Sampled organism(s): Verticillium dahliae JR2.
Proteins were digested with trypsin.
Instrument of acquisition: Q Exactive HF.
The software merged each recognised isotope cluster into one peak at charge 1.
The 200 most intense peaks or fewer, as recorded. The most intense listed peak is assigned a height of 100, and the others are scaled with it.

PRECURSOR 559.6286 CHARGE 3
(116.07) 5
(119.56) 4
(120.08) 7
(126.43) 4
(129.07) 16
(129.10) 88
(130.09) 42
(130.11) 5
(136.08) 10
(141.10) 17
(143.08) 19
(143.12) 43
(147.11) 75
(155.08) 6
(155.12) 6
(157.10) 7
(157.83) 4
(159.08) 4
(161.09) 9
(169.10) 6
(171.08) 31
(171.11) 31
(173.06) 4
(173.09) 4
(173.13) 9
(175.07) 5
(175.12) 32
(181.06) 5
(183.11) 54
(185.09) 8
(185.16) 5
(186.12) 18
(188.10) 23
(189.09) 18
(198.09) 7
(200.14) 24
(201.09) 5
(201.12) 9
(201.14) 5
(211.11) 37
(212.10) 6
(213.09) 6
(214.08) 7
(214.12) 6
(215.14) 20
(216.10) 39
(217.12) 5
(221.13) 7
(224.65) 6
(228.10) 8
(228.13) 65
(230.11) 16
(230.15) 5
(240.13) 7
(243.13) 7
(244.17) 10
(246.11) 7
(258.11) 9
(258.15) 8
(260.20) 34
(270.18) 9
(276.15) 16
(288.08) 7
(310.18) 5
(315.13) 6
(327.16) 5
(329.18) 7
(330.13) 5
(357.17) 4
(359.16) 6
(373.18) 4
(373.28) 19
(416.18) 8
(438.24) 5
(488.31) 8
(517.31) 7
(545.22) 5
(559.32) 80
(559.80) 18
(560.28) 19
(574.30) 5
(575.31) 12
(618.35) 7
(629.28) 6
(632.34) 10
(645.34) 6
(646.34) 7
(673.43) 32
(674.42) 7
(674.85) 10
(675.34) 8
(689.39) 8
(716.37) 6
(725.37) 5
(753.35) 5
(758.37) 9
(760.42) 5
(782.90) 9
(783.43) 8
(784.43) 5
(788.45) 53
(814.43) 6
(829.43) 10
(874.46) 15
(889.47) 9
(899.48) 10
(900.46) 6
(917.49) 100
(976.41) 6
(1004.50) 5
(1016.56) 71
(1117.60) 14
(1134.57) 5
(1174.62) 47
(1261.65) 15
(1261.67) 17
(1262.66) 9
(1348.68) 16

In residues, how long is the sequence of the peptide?
Number of residues: 15.

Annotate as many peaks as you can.
y1 +K at 147.11; y2 +L at 260.20; y3 +I at 373.28; y4 +D at 488.31; y5 +K[+57.0215] at 673.43; y6 +D at 788.45; y7 +E at 917.49; y8 +V at 1016.56; y9 +T at 1117.60; y10 +G at 1174.62; y11 +S at 1261.67; y12 +S at 1348.68; y12(2+) at 674.85; y13(2+) +T at 725.37; b2 +IN at 228.13; b3 +T at 329.18; y1-H2O at 129.10; y1-NH3 at 130.09; y7-H2O at 899.48; y7-NH3 at 900.46; y13-H2O(2+) at 716.37; b2-NH3 at 211.11; a2 at 200.14; internal GT at 159.08; internal TS-CO at 161.09; internal TS-H2O at 171.08; internal TV-CO at 173.13; internal SS at 175.07; internal TV-H2O at 183.11; internal NT-CO at 188.10; internal TS at 189.09; internal NT-H2O at 198.09; internal TV at 201.12; internal NT at 216.10; internal SGT-H2O at 228.10; internal GTV-H2O at 240.13; internal SGT at 246.11; internal GTV at 258.15; internal DK[+57.0215]D at 416.18; internal EDK[+57.0215]D at 545.22; y1-H2O M+1 at 130.11; a2 M+1 at 201.14; y12(2+) M+1 at 675.34

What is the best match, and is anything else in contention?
{"INTSSGTVEDK[+57.0215]DILK": "85%"}

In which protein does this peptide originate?
DUF6699 domain-containing protein (BJF96_g31, A0A2J8EHD7), residues 61 to 75.

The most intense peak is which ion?
That peak, m/z 917.49, is y7: the last 7 residues (EDKDILK), charge 1+.

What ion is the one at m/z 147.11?
The ion y1 gives the peak at m/z 147.11; it corresponds to the last residue (K), charge 1+.

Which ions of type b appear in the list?
b2 and b3.